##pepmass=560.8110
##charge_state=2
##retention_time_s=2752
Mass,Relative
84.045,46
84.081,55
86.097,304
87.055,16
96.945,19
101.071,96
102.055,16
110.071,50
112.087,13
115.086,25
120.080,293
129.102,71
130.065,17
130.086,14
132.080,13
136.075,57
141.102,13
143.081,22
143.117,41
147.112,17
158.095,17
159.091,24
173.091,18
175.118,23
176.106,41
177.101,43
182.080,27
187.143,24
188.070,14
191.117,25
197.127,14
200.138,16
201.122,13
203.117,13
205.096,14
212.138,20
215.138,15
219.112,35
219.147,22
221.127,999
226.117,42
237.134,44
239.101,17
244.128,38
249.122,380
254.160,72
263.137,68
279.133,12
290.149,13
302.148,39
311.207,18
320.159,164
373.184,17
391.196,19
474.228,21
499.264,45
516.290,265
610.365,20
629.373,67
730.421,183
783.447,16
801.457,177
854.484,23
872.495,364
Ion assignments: 263.14 -> y2 +PF; 516.29 -> y4 +PR; 629.37 -> y5 +I; 730.42 -> y6 +T; 801.46 -> y7 +A; 872.50 -> y8 +A; 249.12 -> b2 +TF; 320.16 -> b3 +A; 391.20 -> b4 +A; 499.26 -> y4-NH3; 783.45 -> y7-H2O; 854.48 -> y8-H2O; 302.15 -> b3-H2O; 373.18 -> b4-H2O; 474.23 -> b5-H2O; 221.13 -> a2; 115.09 -> int. AA-CO; 143.08 -> int. AA; 173.09 -> int. AT; 187.14 -> int. TI-CO; 191.12 -> int. FA-CO; 197.13 -> int. TI-H2O; 215.14 -> int. TI; 219.11 -> int. FA; 226.12 -> int. AAT-H2O; 244.13 -> int. AAT; 254.16 -> int. PR; 290.15 -> int. FAA; 86.10 -> immonium L/I; 112.09 -> immonium R-NH3; 120.08 -> immonium F
Top candidate: TFAATIPRPF
Match probability: 99%
Next best: none
Modified residues: none; Formula: C54H81N13O13; Explained intensity: 80%; Bonds covered: 6 of 9; Measured neutral mass: 1119.607 Da; Specificity: one end was not made by the enzyme

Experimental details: Recorded for this sample: material: liver. Peptides were generated by digestion with trypsin. Acquired with HCD fragmentation.